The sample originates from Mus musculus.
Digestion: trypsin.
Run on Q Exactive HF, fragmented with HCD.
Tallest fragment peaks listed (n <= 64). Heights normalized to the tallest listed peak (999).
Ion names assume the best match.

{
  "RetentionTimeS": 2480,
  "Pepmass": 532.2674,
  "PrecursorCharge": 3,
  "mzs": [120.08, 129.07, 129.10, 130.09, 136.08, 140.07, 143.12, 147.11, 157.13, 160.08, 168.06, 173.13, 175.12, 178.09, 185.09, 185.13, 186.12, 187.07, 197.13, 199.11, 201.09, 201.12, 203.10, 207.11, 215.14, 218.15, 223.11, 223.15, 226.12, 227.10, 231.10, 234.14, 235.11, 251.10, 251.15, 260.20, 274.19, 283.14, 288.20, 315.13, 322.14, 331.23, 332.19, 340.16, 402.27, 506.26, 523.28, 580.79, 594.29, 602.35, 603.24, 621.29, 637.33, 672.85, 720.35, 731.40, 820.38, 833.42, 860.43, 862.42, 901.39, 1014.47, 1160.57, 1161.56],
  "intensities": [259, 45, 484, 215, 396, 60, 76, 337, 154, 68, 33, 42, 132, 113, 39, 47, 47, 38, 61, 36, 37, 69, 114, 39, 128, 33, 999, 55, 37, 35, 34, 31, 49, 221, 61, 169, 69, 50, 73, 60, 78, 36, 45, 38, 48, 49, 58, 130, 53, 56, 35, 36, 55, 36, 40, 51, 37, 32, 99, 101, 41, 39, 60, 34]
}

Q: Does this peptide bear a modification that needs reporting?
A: The answer is yes: deamidation on N5.

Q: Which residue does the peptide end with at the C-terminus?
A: Lysine, K.

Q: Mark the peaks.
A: {"147.11": "y1", "260.20": "y2", "331.23": "y3", "402.27": "y4", "602.35": "y6", "731.40": "y7", "860.43": "y8", "523.28": "y10(2+)", "1160.57": "y11", "580.79": "y11(2+)", "637.33": "y12(2+)", "672.85": "y13(2+)", "251.10": "b2", "322.14": "b3", "129.10": "y1-H2O", "130.09": "y1-NH3", "223.11": "a2", "157.13": "AL-CO internal", "185.13": "AL internal", "186.12": "GK internal", "201.09": "EA internal", "207.11": "YA-CO internal", "235.11": "YA internal", "136.08": "imm(Y)"}

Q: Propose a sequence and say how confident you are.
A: SYALN[Deamidated]GKEEAEAALK
Assignment confidence: 99%

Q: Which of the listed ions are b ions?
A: b2 and b3.

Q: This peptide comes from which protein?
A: Regulator of microtubule dynamics protein 3 (Rmdn3, Q3UJU9), residues 300 to 314.

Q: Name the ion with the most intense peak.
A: For m/z 223.11, the assignment is a2: the first 2 residues (SY), charge 1+, minus CO.

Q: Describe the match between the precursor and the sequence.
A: The error is -5.2 ppm relative to the theoretical m/z of 532.2701.